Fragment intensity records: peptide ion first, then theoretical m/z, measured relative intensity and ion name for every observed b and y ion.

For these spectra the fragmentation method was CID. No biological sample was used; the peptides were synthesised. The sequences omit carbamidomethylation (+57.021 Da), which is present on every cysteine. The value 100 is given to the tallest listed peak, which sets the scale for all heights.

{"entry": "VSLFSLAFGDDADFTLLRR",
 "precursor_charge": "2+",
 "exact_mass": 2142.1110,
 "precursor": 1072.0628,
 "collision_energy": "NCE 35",
 "mass": [300.192, 331.220, 444.304, 447.260, 534.292, 553.801, 557.388, 611.315, 639.826, 647.376, 658.436, 713.360, 718.413, 748.878, 805.420, 805.504, 848.936, 865.482, 920.531, 922.471, 922.503, 979.013, 991.568, 1022.529, 1037.530, 1106.595, 1152.557, 1221.622, 1223.594, 1278.644, 1338.621, 1425.712, 1485.690, 1496.749, 1586.737, 1609.833, 1696.865, 1699.821, 1812.905, 1843.934, 1969.007],
 "height": [1, 1, 1, 2, 1, 7, 2, 4, 2, 5, 3, 5, 6, 9, 100, 100, 6, 6, 4, 8, 8, 7, 65, 5, 9, 39, 12, 3, 2, 5, 18, 4, 3, 3, 1, 1, 1, 1, 1, 1, 14],
 "assignment": ["b3", "y2", "y3", "b4", "b5", "y9(2+)", "y4", "y10(2+)", "y11(2+)", "b6", "y5", "y12(2+)", "b7", "y13(2+)", "y14(2+)", "y6", "y15(2+)", "b8", "y7", "y16(2+)", "b9", "y17(2+)", "y8", "y18(2+)", "b10", "y9", "b11", "y10", "b12", "y11", "b13", "y12", "b14", "y13", "b15", "y14", "y15", "b16", "b17", "y16", "b18"]}

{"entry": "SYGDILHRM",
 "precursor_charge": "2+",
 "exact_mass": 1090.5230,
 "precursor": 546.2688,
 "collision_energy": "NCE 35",
 "mass": [251.103, 278.655, 306.159, 308.124, 335.197, 392.710, 421.221, 423.151, 443.218, 471.743, 502.753, 536.235, 556.302, 649.319, 669.386, 784.413, 786.378, 841.435, 942.479],
 "height": [26, 3, 34, 13, 7, 26, 100, 61, 83, 70, 20, 20, 81, 14, 48, 20, 19, 71, 4],
 "assignment": ["b2", "y4(2+)", "y2", "b3", "y5(2+)", "y6(2+)", "y7(2+)", "b4", "y3", "b8(2+)", "y8(2+)", "b5", "y4", "b6", "y5", "y6", "b7", "y7", "b8"]}

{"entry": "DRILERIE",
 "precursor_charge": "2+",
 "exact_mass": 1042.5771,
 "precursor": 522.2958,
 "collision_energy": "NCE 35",
 "mass": [148.060, 249.655, 261.145, 272.135, 314.177, 330.190, 385.219, 392.227, 417.246, 448.769, 464.782, 498.303, 546.288, 627.346, 659.372, 772.456, 783.447, 896.531, 928.557],
 "height": [1, 1, 1, 3, 1, 1, 1, 19, 7, 3, 100, 3, 3, 7, 8, 10, 1, 1, 1],
 "assignment": ["y1", "b4(2+)", "y2", "b2", "b5(2+)", "y5(2+)", "b3", "b6(2+)", "y3", "b7(2+)", "y7(2+)", "b4", "y4", "b5", "y5", "y6", "b6", "b7", "y7"]}

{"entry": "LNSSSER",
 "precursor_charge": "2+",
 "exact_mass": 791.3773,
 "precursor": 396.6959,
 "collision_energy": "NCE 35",
 "mass": [175.119, 228.134, 283.132, 304.162, 315.166, 340.154, 391.194, 402.198, 478.226, 489.230, 565.258, 618.273, 679.301],
 "height": [12, 49, 1, 3, 11, 6, 17, 3, 16, 1, 100, 1, 13],
 "assignment": ["y1", "b2", "y5(2+)", "y2", "b3", "y6(2+)", "y3", "b4", "y4", "b5", "y5", "b6", "y6"]}

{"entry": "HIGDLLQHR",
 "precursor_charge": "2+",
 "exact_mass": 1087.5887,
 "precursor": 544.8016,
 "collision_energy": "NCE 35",
 "mass": [175.119, 212.103, 251.150, 277.164, 308.172, 312.178, 325.187, 333.706, 389.216, 391.219, 419.730, 423.199, 440.236, 457.746, 476.272, 536.283, 553.320, 649.367, 666.405, 777.425, 781.432, 838.453, 914.484, 951.537],
 "height": [5, 1, 24, 1, 1, 3, 1, 1, 1, 1, 1, 10, 6, 5, 19, 23, 5, 4, 18, 3, 4, 100, 6, 12],
 "assignment": ["y1", "b4(2+)", "b2", "y4(2+)", "b3", "y2", "b6(2+)", "y5(2+)", "b7(2+)", "y6(2+)", "y7(2+)", "b4", "y3", "b8(2+)", "y8(2+)", "b5", "y4", "b6", "y5", "b7", "y6", "y7", "b8", "y8"]}

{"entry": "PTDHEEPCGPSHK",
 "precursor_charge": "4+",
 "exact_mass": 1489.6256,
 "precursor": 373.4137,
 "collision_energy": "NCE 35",
 "mass": [142.589, 147.113, 186.106, 199.108, 226.100, 234.632, 261.459, 263.143, 284.172, 290.622, 304.473, 314.135, 343.158, 347.487, 355.143, 391.684, 393.173, 403.669, 431.516, 448.847, 451.194, 456.206, 465.198, 468.257, 483.685, 512.195, 520.727, 525.278, 560.722, 580.236, 589.256, 604.238, 646.770, 685.309, 697.294, 709.279, 782.361, 806.332, 911.404, 966.362, 1023.384, 1040.447],
 "height": [1, 3, 1, 1, 12, 8, 1, 5, 2, 7, 1, 2, 1, 1, 100, 30, 7, 10, 9, 10, 7, 2, 43, 28, 4, 17, 5, 15, 1, 1, 2, 1, 1, 1, 1, 6, 2, 1, 1, 1, 1, 1],
 "assignment": ["y2(2+)", "y1", "y3(2+)", "b2", "b4(2+)", "y4(2+)", "y7(3+)", "y5(2+)", "y2", "b5(2+)", "y8(3+)", "b3", "y6(2+)", "y9(3+)", "b6(2+)", "y7(2+)", "y10(3+)", "b7(2+)", "y11(3+)", "b12(3+)", "b4", "y8(2+)", "y12(3+)", "y4", "b8(2+)", "b9(2+)", "y9(2+)", "y5", "b10(2+)", "b5", "y10(2+)", "b11(2+)", "y11(2+)", "y6", "y12(2+)", "b6", "y7", "b7", "y8", "b8", "b9", "y9"]}

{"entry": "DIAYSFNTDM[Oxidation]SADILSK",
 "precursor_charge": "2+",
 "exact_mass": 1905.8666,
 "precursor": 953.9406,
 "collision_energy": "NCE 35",
 "mass": [300.155, 347.229, 440.726, 460.313, 463.219, 498.239, 548.763, 550.251, 575.340, 646.377, 679.319, 697.319, 722.835, 733.409, 804.367, 811.362, 839.885, 880.444, 896.427, 912.410, 995.471, 1027.437, 1096.519, 1174.472, 1210.562, 1261.504, 1332.541, 1357.630, 1444.662, 1447.568, 1560.652, 1607.726, 1673.736, 1678.763, 1760.768],
 "height": [14, 37, 1, 12, 16, 4, 5, 16, 22, 12, 19, 12, 8, 28, 69, 13, 71, 19, 5, 32, 47, 5, 42, 14, 85, 10, 14, 53, 100, 15, 41, 11, 38, 2, 11],
 "assignment": ["b3", "y3", "y8(2+)", "y4", "b4", "y9(2+)", "y10(2+)", "b5", "y5", "y6", "y12(2+)", "b6", "y13(2+)", "y7", "y14(2+)", "b7", "y15(2+)", "y8", "y16(2+)", "b8", "y9", "b9", "y10", "b10", "y11", "b11", "b12", "y12", "y13", "b13", "b14", "y14", "b15", "y15", "b16"]}

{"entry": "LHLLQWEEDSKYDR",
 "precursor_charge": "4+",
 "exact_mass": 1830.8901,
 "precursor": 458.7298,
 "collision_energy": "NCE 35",
 "mass": [175.119, 182.621, 194.440, 223.450, 227.108, 239.163, 251.150, 290.146, 291.156, 303.192, 334.672, 347.821, 364.234, 392.185, 396.232, 409.847, 452.534, 453.209, 477.318, 490.228, 521.228, 525.274, 527.923, 553.267, 573.609, 581.304, 582.788, 605.377, 614.267, 668.336, 678.297, 690.351, 734.839, 771.883, 783.363, 791.381, 791.456, 829.396, 912.406, 920.499, 1049.542, 1164.568],
 "height": [2, 1, 1, 1, 1, 1, 4, 8, 1, 38, 21, 3, 10, 7, 19, 1, 1, 2, 16, 4, 45, 1, 3, 1, 2, 2, 10, 21, 100, 1, 2, 1, 1, 1, 1, 3, 3, 1, 1, 1, 1, 1],
 "assignment": ["y1", "b3(2+)", "y4(3+)", "y5(3+)", "y3(2+)", "b4(2+)", "b2", "y2", "y4(2+)", "b5(2+)", "y5(2+)", "y8(3+)", "b3", "y6(2+)", "b6(2+)", "y9(3+)", "y10(3+)", "y3", "b4", "y11(3+)", "y8(2+)", "b8(2+)", "y12(3+)", "b13(3+)", "y13(3+)", "y4", "b9(2+)", "b5", "y9(2+)", "y5", "y10(2+)", "b11(2+)", "y11(2+)", "b12(2+)", "y6", "y12(2+)", "b6", "b13(2+)", "y7", "b7", "b8", "b9"]}

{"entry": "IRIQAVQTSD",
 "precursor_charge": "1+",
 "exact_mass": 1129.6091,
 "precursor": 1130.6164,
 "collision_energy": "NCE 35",
 "mass": [322.124, 383.277, 450.183, 511.335, 549.251, 582.372, 620.289, 681.441, 748.347, 809.499, 861.431, 910.547, 997.579, 1017.532],
 "height": [1, 5, 3, 12, 3, 12, 4, 20, 3, 25, 6, 15, 100, 16],
 "assignment": ["y3", "b3", "y4", "b4", "y5", "b5", "y6", "b6", "y7", "b7", "y8", "b8", "b9", "y9"]}

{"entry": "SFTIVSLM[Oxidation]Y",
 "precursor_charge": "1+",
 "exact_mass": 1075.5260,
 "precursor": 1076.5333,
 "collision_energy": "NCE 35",
 "mass": [329.117, 336.155, 442.201, 449.239, 529.233, 548.308, 628.301, 635.340, 741.385, 748.424, 842.433, 895.459, 989.501],
 "height": [12, 1, 15, 7, 42, 25, 38, 16, 13, 30, 17, 100, 1],
 "assignment": ["y2", "b3", "y3", "b4", "y4", "b5", "y5", "b6", "y6", "b7", "y7", "b8", "y8"]}

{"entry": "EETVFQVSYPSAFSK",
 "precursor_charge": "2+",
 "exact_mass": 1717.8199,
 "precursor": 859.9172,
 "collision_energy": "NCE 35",
 "mass": [259.092, 360.140, 381.213, 400.203, 452.250, 459.209, 539.282, 557.282, 606.277, 630.817, 636.335, 680.351, 730.875, 734.336, 795.396, 799.398, 833.404, 886.430, 920.436, 985.499, 1083.499, 1113.557, 1180.552, 1260.626, 1267.584, 1338.621, 1359.694, 1460.742, 1485.690, 1572.722, 1589.785],
 "height": [1, 4, 4, 1, 3, 4, 2, 2, 5, 4, 100, 2, 8, 6, 1, 76, 27, 67, 31, 29, 35, 22, 1, 34, 2, 3, 5, 2, 6, 2, 1],
 "assignment": ["b2", "b3", "y3", "y7(2+)", "y4", "b4", "y5", "y10(2+)", "b5", "y11(2+)", "y6", "y12(2+)", "y13(2+)", "b6", "y14(2+)", "y7", "b7", "y8", "b8", "y9", "b9", "y10", "b10", "y11", "b11", "b12", "y12", "y13", "b13", "b14", "y14"]}